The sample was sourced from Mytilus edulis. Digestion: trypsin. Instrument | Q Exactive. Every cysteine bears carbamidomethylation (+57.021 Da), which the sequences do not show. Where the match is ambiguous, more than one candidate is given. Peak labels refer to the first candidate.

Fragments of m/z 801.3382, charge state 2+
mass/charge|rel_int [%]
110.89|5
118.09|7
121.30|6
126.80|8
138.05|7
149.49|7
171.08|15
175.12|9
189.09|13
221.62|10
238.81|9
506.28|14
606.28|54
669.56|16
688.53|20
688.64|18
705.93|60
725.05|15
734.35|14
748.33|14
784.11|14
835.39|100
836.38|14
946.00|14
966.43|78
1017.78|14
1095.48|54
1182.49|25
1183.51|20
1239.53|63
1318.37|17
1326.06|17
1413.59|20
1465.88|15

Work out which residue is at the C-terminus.
R, that is, arginine.

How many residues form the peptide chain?
A total of 15 residues.

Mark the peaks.
m/z 171.08: b(2)-H2O+
m/z 175.12: y(1)+
m/z 189.09: b(2)+
m/z 606.28: y(5)+
m/z 734.35: y(6)+
m/z 835.39: y(7)+
m/z 966.43: y(8)+
m/z 1095.48: y(9)+
m/z 1182.49: y(10)+
m/z 1239.53: y(11)+
m/z 1413.59: y(13)+

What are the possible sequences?
STSSGSEMTQNTESR
Est. probability: 99%

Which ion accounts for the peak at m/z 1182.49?
That peak, m/z 1182.49, is y(10)+: the last 10 residues (SEMTQNTESR), charge 1+.